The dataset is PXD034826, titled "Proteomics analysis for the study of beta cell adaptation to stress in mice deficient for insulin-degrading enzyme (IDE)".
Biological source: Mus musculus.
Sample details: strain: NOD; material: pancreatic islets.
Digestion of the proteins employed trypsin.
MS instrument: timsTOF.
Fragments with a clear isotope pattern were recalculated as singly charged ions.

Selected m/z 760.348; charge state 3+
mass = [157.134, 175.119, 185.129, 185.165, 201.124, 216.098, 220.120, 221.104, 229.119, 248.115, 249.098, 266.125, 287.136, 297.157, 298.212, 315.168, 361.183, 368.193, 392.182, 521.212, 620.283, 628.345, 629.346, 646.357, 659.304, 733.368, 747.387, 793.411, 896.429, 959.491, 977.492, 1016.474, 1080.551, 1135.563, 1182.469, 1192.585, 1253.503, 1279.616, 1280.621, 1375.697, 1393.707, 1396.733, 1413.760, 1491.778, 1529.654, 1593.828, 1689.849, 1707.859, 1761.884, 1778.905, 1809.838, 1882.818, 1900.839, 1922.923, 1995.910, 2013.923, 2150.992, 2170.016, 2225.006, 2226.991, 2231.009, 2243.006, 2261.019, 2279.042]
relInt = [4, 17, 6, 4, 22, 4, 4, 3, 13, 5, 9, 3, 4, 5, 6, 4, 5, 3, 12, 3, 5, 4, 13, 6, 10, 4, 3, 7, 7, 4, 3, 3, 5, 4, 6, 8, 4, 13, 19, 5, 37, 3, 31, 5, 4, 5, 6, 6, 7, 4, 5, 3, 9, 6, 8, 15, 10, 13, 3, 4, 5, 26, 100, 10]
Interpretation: QHLC(cam)GSHLVEALYLVC(cam)GER, carrying a calcium ion in place of two protons (+37.947 Da) at an undetermined site
P(correct): 90%
Other contenders: -
From protein: Insulin-2 (Ins2, P01326) | Location: 28-46 | Protein's organism: Mus musculus
Annotation:
| m/z | ion |
|---|---|
| 175.119 | y1+ |
| 248.115 | b2-H2O+ |
| 249.098 | b2-NH3+ |
| 266.125 | b2+ |
| 287.136 | y2-NH3+ |
| 361.183 | y3+ |
| 521.212 | y4+ |
| 620.283 | y5+ |
| 733.368 | y6+ |
| 896.429 | y7+ |
| 1080.551 | y9+ |
| 1182.469 | b10-NH3+ |
| 1253.503 | b11-NH3+ |
| 1529.654 | b13-NH3+ |
| 1882.818 | y16-H2O+ |
| 1900.839 | y16+ |
| 1995.910 | y17-H2O+ |
| 2013.923 | y17+ |
| 2150.992 | y18+ |
| 2279.042 | prec+ |